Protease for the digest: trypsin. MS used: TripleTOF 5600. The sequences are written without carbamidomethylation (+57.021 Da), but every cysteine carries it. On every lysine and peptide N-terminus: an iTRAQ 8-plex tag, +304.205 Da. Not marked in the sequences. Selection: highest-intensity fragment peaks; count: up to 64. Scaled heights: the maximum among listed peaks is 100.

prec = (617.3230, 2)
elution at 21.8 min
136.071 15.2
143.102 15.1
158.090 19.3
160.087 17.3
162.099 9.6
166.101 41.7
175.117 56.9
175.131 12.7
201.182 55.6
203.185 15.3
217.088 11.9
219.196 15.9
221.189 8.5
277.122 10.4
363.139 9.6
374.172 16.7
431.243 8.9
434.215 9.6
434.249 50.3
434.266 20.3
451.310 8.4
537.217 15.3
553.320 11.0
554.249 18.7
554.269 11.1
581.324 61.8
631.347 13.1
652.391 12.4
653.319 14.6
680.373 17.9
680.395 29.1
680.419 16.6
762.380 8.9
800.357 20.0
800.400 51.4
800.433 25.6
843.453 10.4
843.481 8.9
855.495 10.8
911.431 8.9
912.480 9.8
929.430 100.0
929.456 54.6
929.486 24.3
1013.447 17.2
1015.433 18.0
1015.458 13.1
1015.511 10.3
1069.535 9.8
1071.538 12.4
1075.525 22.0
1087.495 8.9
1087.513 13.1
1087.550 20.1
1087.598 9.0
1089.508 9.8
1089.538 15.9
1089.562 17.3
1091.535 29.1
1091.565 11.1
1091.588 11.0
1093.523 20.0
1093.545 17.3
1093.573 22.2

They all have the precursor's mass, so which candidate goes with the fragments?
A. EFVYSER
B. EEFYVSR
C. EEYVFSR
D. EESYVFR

A - EFVYSER. Matched b and y ions stand at 8 for A, 3 for B, 3 for C and 3 for D.

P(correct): 0.99
Annotation:
b2	581.324
y1	175.117
y6	800.400
b1	434.249
b3	680.395
y1-NH3	158.090
y4	554.249
y3-NH3	374.172
y4-NH3	537.217
y5	653.319
a3	652.391
a2	553.320
b4	843.453
b5-H2O	912.480